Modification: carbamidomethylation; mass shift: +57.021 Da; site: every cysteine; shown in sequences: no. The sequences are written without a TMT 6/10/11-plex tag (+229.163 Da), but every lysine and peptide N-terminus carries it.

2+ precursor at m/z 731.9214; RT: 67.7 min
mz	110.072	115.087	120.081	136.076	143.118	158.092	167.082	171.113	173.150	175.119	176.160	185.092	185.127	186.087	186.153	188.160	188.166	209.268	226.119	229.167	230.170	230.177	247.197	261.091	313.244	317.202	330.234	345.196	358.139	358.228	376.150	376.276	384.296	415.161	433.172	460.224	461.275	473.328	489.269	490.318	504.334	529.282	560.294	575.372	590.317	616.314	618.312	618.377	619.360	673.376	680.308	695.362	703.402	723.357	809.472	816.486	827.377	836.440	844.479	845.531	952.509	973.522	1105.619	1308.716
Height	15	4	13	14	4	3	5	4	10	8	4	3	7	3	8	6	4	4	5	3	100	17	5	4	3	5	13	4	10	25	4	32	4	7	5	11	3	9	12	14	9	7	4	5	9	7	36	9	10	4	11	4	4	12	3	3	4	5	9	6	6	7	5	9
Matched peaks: 230.170 is cleaved tag; 330.234 is a1+; 358.228 is b1+; 376.276 is y1+; 461.275 is a2+; 489.269 is b2+; 490.318 is y2+; 590.317 is a3+; 618.312 is b3+; 619.360 is y3+; 816.486 is a5+; 844.479 is b5+; 845.531 is y5+; 973.522 is b6+; 1105.619 is y7+
Proposed peptide: QMELLENK, probability 0.99
Mods: only the fixed ones
Chemical formula: C58[13C]8H113N13[15N]2O19S
Calculated mass: 1461.8267 Da
Error: +1.1 ppm
Explained intensity: 47%
Bonds covered: 6 of 7
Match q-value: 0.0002
Protein: Protein HTATIP2 (HTATIP2, Q9BUP3)
Residues whose order the peaks leave open: none

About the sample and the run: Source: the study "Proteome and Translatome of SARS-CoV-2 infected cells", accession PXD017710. Sampled organism(s): Homo sapiens. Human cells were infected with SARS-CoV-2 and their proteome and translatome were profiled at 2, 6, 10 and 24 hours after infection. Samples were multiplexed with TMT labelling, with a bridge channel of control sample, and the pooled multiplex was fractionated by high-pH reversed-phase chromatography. Methanol/chloroform precipitation, urea lysis, LysC/trypsin digestion, C18 SepPak desalting, TMT labelling, pooling, high-pH reversed-phase fractionation (8 fractions); Q Exactive HF. Conditions of this sample: run type: fraction series; material: cells; fraction: 3. Protein cleavage by trypsin. Spectra from Q Exactive HF, fragmentation method HCD.